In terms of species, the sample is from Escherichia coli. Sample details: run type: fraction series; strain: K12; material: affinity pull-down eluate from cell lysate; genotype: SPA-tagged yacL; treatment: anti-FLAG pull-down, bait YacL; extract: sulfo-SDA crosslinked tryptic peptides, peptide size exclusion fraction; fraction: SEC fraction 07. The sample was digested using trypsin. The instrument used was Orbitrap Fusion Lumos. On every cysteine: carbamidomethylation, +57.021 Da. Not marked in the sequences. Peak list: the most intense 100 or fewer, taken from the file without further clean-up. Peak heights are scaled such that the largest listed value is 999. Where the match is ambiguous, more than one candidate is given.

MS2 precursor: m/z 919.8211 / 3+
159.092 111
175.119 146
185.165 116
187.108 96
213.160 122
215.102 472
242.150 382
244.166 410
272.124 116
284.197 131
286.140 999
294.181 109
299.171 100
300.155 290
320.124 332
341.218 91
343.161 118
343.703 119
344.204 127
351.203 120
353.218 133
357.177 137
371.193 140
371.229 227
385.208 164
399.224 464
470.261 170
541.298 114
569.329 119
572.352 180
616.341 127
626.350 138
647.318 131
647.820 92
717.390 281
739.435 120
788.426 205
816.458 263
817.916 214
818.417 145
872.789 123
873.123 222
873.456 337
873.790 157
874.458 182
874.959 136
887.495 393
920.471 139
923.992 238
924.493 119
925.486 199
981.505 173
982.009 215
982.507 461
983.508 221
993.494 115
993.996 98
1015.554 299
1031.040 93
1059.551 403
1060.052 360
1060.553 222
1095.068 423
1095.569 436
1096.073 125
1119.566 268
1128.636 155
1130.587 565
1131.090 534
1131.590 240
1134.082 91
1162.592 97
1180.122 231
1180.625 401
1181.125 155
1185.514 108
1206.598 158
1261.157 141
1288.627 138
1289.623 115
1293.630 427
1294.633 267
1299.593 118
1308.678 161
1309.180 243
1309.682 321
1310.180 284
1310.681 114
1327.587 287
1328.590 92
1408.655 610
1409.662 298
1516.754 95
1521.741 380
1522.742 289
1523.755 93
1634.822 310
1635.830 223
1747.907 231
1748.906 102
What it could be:
  VDALVAAGVDVLLIDSSHGHSEGVLQR	near certain
PTMs: none; Formula: C119H197N35O40; Calculated mass: 2756.4457 Da; Bond coverage: 22 of 26; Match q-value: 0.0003; From protein: Inosine-5'-monophosphate dehydrogenase (guaB, P0ADG8); Position in protein: 234-260; Organism: Escherichia coli; Order not shown by the fragments: V1-D2, G23-Q26
Peak annotations:
- y1, 175.119
- LV-CO internal, 185.165
- a2, 187.108
- LV internal, 213.160
- b2, 215.102
- LQ internal, 242.150
- GVD internal, 272.124
- ALV internal, 284.197
- b3, 286.140
- VAAG internal, 299.171
- DAL internal, 300.155
- VLQ internal, 341.218
- AGVD internal, 343.161
- y6²⁺, 351.203
- GVDV internal, 371.193
- a4, 371.229
- b4, 399.224
- b6, 569.329
- y5, 572.352
- y12²⁺, 647.318
- y12²⁺ isotope, 647.820
- y7, 788.426
- y15²⁺, 817.916
- y15²⁺ isotope, 818.417
- y17²⁺, 923.992
- y17²⁺ isotope, 924.493
- y8, 925.486
- y18²⁺, 981.505
- y18²⁺ isotope, 982.009
- y9, 982.507
- y9 isotope, 983.508
- y19²⁺, 1031.040
- y20²⁺, 1059.551
- y20²⁺ isotope, 1060.052
- y20²⁺ 2nd isotope, 1060.553
- y21²⁺, 1095.068
- y21²⁺ isotope, 1095.569
- y21²⁺ 2nd isotope, 1096.073
- y10, 1119.566
- y22²⁺, 1130.587
- y22²⁺ isotope, 1131.090
- y22²⁺ 2nd isotope, 1131.590
- b24-H2O²⁺, 1162.592
- y23²⁺, 1180.122
- y23²⁺ isotope, 1180.625
- y23²⁺ 2nd isotope, 1181.125
- y11, 1206.598
- y12, 1293.630
- y12 isotope, 1294.633
- y13, 1408.655
- y13 isotope, 1409.662
- y14, 1521.741
- y14 isotope, 1522.742
- y14 2nd isotope, 1523.755
- y15, 1634.822
- y15 isotope, 1635.830
- y16, 1747.907
- y16 isotope, 1748.906